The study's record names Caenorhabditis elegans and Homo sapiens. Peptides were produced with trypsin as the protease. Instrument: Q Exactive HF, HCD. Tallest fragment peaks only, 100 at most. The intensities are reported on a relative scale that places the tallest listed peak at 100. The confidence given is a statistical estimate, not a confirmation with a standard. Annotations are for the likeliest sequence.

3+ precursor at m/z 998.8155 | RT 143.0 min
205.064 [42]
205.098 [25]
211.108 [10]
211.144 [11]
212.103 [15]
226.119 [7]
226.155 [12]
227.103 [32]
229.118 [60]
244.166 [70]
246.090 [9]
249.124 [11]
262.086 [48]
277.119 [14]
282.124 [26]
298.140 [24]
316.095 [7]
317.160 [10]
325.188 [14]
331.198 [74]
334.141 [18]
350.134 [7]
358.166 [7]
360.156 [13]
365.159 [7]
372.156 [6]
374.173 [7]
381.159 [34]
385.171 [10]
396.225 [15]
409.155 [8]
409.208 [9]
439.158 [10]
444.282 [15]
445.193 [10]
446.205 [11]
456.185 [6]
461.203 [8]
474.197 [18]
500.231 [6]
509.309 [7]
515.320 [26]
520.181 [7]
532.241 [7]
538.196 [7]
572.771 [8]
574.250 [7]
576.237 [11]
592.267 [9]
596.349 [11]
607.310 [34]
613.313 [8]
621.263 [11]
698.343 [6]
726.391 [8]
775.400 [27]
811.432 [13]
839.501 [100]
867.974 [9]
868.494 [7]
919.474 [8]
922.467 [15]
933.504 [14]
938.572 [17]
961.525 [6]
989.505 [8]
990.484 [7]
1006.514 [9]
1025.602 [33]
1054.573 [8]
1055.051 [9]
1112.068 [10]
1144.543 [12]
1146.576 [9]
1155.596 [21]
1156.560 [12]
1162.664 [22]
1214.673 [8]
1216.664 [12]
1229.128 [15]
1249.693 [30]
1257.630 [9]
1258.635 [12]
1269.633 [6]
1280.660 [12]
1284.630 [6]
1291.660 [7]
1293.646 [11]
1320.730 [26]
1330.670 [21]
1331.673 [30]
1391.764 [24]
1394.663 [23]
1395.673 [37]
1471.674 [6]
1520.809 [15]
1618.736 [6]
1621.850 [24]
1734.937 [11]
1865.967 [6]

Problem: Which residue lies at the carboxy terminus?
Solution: K (lysine).

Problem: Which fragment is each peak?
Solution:
mz,ion
244.166,y2 +PK
331.198,y3 +S
444.282,y4 +I
515.320,y5 +A
839.501,y8 +PNI
938.572,y9 +V
1025.602,y10 +S
1162.664,y11 +H
1249.693,y12 +S
1320.730,y13 +A
1391.764,y14 +A
1520.809,y15 +E
1621.850,y16 +T
811.432,y16++
1734.937,y17 +L
867.974,y17++
1865.967,y18 +M
933.504,y18++
1112.068,y21++ +DIE
1155.596,y22++ +S
1229.128,y23++ +F
1293.646,y24++ +E
205.064,b2 +GM(+15.99)
262.086,b3 +G
409.155,b4 +F
538.196,b5 +E
226.155,y2-H2O
989.505,y19-NH3++
1146.576,y22-H2O++
1284.630,y24-H2O++
474.197,b5-CH4SO
520.181,b5-H2O
621.263,b6-CH4SO
381.159,a4
205.098,int GF
212.103,int PN
229.118,int DI
249.124,int FE-CO
277.119,int FE
325.188,int PNI
334.141,int GFE
350.134,int FSD
374.173,int IEM
396.225,int PNIA
445.193,int SDIE
509.309,int PNIAI

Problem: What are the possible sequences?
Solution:
1. GM(+15.99)GFEFSDIEMLTEAASHSVPNIAISPK (99%)

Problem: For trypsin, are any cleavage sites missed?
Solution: Count: 0.